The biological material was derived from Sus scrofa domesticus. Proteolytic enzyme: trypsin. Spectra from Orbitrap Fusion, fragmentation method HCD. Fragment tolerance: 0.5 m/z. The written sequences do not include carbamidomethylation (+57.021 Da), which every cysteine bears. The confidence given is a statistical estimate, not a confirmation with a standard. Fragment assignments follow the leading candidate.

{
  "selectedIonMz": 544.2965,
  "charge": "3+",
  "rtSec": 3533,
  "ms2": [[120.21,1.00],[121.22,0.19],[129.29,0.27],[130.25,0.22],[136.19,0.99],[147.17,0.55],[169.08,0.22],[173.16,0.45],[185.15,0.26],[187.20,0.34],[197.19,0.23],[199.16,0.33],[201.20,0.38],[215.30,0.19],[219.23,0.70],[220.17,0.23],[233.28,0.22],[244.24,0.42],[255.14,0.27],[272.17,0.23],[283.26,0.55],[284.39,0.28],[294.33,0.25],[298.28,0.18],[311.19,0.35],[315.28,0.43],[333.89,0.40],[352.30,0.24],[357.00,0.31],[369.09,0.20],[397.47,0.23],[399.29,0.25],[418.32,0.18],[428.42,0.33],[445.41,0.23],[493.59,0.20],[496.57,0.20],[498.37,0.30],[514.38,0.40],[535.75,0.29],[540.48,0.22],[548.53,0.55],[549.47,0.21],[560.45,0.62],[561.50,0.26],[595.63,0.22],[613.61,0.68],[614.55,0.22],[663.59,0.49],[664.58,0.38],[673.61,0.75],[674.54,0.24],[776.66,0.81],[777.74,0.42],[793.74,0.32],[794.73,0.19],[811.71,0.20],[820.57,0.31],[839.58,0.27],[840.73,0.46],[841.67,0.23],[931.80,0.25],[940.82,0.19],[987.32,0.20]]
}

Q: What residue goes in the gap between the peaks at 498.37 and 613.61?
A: The distance between the peaks is 115.24, which fits the residue mass of aspartate (D), 115.03.

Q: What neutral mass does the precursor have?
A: 1629.868 Da, which is the difference m/z − 1.00728 multiplied by 3.

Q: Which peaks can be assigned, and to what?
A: 147.17 (y1+), 445.41 (y4+), 560.45 (y5+), 673.61 (y6+), 820.57 (y7+), 197.19 (b2+), 397.47 (b4+), 498.37 (b5+), 613.61 (b6+), 811.71 (b8+), 129.29 (y1-H2O+), 120.21 (F immonium), 561.50 (y5+ 13C), 614.55 (b6+ 13C)

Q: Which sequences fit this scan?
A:
* VPSITDPTFIDQAVK [secure, 99%]